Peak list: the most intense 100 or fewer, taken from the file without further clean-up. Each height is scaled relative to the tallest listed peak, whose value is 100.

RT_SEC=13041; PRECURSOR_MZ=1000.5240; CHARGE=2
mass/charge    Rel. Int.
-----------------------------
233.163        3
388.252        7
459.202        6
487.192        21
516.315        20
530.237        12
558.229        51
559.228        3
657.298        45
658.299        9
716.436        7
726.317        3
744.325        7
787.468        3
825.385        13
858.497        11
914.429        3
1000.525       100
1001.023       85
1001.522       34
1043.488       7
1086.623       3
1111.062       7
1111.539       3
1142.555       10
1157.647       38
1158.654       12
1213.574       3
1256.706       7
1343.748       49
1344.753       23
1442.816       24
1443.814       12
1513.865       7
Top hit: SFDHAVSVAEVAASIGAGLAK
Conf.: near certain
Mods: none | Elemental formula: C88H142N24O29 | Calculated monoisotopic mass: 1999.0375 Da | Bonds covered: 12 of 20 | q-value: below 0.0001 | From protein: Threonine--tRNA ligase (thrS, Q88K27) | Organism: Pseudomonas putida
What each peak is: 388.252 y4, 487.192 b4, 516.315 y6, 530.237 a5, 558.229 b5, 559.228 b5 M+1, 657.298 b6, 658.299 b6 M+1, 716.436 y8, 726.317 b7-H2O, 744.325 b7, 787.468 y9, 825.385 b8-H2O, 858.497 y10, 914.429 b9, 1000.525 prec(2+), 1001.023 prec(2+) M+1, 1001.522 prec(2+) M+2, 1043.488 b10, 1086.623 y12, 1142.555 b11, 1157.647 y13, 1158.654 y13 M+1, 1213.574 b12, 1256.706 y14, 1343.748 y15, 1344.753 y15 M+1, 1442.816 y16, 1443.814 y16 M+1, 1513.865 y17

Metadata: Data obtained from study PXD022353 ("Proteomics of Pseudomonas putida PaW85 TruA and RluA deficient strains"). The sample derives from Pseudomonas putida KT2440. Sample conditions: strain: PaW85 (KT2440 isogenic); material: whole cells; genotype: wild type; medium: M9 glucose + casamino acids; time: mid-log phase. Protease for the digest: trypsin. The experiment used LTQ Orbitrap XL as its mass spectrometer.